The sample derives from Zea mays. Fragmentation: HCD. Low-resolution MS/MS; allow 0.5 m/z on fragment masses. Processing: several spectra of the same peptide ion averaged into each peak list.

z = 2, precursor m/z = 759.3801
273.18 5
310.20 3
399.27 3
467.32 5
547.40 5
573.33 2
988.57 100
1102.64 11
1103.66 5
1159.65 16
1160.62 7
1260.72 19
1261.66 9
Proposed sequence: WATGNPSGLSMLQR, probability 90%
Modifications: none; Molecular formula: C65H104N20O20S; Theoretical neutral mass: 1516.7456 Da; Residues whose order the peaks leave open: W1-A2, P6-S10, M11-R14
Annotated peaks: y4 = 547.40; y9 = 988.57; y10 = 1102.64; y11 = 1159.65; y12 = 1260.72; y10 isotope = 1103.66; y11 isotope = 1160.62; y12 isotope = 1261.66